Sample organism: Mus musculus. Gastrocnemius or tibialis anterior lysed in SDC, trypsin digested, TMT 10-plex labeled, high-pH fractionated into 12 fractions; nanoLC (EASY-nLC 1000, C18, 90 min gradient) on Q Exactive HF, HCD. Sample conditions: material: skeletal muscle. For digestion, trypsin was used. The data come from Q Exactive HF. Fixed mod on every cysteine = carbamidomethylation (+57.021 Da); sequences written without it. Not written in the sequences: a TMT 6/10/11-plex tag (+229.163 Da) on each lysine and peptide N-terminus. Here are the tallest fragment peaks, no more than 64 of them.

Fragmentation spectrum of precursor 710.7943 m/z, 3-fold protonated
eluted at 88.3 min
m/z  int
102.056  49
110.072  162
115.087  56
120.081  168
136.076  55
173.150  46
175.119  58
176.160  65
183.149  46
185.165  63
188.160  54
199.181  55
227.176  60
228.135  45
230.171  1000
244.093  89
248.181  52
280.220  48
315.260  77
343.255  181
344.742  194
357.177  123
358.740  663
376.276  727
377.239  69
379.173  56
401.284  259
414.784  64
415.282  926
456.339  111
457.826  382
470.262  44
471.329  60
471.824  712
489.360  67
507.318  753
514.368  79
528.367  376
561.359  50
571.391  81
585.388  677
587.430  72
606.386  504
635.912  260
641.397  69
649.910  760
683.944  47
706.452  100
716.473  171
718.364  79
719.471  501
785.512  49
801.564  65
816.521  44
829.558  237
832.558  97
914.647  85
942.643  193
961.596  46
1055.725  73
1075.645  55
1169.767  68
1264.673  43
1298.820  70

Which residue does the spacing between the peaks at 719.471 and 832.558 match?
The peaks are 113.087 apart, matching leucine or isoleucine (L/I) with residue mass 113.084.

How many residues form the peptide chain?
Length: 12 residues.

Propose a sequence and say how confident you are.
KELIINEILVMK
Probability: 99%

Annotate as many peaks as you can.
{"whole tag": 230.171, "b3^2": 415.282, "b7^2": 649.910, "y2": 507.318, "y1": 376.276, "b4^2": 471.824, "b6^2": 585.388, "b2^2": 358.740, "y3": 606.386, "y4": 719.471, "b5^2": 528.367, "b3": 829.558, "b4": 942.643, "b2": 716.473, "internal INE": 357.177, "b8^2": 706.452, "y5": 832.558, "internal NE": 244.093, "a4": 914.647, "b5": 1055.725, "b1": 587.430, "b7": 1298.820, "b7-NH3^2": 641.397, "b6": 1169.767, "a3": 801.564, "internal LI": 227.176, "internal LI-CO": 199.181, "y7": 1075.645, "E immonium": 102.056, "y6": 961.596, "internal IN": 228.135, "internal IINE": 470.262}